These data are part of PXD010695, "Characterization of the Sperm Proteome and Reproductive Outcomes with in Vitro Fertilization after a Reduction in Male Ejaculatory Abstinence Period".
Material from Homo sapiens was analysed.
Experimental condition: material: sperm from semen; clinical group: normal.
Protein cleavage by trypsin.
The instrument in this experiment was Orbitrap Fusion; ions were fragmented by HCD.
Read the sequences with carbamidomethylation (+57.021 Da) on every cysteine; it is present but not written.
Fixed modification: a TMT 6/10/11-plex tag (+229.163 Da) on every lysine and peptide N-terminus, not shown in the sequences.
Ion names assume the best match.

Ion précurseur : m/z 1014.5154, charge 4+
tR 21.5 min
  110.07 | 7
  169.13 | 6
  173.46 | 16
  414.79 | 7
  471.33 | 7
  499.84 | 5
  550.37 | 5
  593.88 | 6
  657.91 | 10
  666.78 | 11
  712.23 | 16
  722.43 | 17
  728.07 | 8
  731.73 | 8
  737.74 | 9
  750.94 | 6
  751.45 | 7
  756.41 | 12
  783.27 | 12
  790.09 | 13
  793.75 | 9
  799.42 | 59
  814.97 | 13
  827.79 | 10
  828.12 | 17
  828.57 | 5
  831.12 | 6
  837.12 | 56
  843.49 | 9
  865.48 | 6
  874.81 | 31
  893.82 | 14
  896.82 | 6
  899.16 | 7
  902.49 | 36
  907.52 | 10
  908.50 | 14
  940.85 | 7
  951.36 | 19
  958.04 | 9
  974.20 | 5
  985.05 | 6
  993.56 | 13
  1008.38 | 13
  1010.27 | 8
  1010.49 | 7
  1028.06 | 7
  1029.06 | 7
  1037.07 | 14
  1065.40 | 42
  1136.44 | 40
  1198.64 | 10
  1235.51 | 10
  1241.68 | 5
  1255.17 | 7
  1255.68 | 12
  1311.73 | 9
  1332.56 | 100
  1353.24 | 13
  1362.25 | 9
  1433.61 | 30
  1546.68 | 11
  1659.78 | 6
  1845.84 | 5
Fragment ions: {"712.23": "y5", "783.27": "y6", "951.36": "y8", "1008.38": "y9", "1065.40": "y10", "1136.44": "y11", "1235.51": "y12", "1332.56": "y13", "666.78": "y13++", "1433.61": "y14", "1546.68": "y15", "1659.78": "y16", "1845.84": "y18", "828.57": "b3", "414.79": "b3++", "471.33": "b4++", "499.84": "b5++", "550.37": "b6++", "593.88": "b7++", "657.91": "b8++", "722.43": "b9++", "750.94": "b10++", "814.97": "b11++", "843.49": "b12++", "907.52": "b13++", "958.04": "b14++", "993.56": "b15++", "1037.07": "b16++", "756.41": "b18+++", "1198.64": "b19++", "799.42": "b19+++", "1255.17": "b20++", "837.12": "b20+++", "1311.73": "b21++", "874.81": "b21+++", "1362.25": "b22++", "908.50": "b22+++", "940.85": "b23+++", "985.05": "b15-NH3++", "1028.06": "b16-H2O++", "1353.24": "b22-H2O++", "110.07": "immonium H", "751.45": "b10++ 13C", "1255.68": "b20++ 13C"}
Interpretation: KLQLGTSQEGQGQTASHGELLTPVAGGPAAGCCCR, probability 99%
Formula: C162[13C]8H282N50[15N]2O56S3
Calculated monoisotopic mass: 4054.0188 Da
Bonds covered: 27 of 34
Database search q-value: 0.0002
Protein: Calcium/calmodulin-dependent protein kinase type 1 (CAMK1, Q14012)
Location: 318-352
Species: Homo sapiens
Measured neutral mass: 4054.032 Da
Order taken from the database: K1-Q3, P28-A29, G31-R35